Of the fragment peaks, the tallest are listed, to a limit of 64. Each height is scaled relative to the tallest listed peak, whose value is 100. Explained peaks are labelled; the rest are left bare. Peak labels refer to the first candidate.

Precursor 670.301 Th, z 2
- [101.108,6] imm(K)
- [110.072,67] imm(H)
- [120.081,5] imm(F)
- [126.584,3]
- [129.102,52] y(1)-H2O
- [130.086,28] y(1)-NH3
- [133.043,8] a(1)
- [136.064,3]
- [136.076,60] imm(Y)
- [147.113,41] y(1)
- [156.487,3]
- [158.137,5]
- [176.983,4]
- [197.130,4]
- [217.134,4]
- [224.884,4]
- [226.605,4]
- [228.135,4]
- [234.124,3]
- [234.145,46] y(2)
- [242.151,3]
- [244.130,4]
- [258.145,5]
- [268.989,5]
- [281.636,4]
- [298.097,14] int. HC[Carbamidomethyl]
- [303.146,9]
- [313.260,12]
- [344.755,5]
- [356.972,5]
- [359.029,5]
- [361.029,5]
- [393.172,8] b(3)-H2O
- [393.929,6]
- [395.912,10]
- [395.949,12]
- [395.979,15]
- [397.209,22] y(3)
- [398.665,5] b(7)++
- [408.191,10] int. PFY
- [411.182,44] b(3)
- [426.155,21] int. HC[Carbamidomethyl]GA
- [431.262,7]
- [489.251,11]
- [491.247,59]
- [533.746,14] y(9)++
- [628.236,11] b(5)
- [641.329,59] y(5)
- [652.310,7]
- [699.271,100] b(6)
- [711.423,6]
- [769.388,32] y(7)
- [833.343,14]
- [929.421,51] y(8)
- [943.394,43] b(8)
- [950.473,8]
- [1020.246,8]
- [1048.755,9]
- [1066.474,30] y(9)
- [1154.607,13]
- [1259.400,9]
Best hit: C[Carbamidomethyl]LHC[Carbamidomethyl]GAPFYSK, 99%
Mods: carbamidomethylation on C1 and carbamidomethylation on C4
Formula: C59H86N16O16S2
Calculated monoisotopic mass: 1338.5849 Da
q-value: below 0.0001
Source protein: Proline--tRNA ligase (proS, A0A0B7H3D2)
Observed mass: 1338.587 Da
Residues the ladder does not order: C1-L2

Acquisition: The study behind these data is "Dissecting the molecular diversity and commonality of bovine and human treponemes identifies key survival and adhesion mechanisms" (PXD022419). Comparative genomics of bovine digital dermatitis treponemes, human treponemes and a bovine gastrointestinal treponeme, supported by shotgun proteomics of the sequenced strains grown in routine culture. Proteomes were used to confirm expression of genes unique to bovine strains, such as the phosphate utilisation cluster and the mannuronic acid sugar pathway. Recorded for this sample: organism: Treponema phagedenis; material: cell pellet. The proteins were cleaved with trypsin. Source instrument: Q Exactive.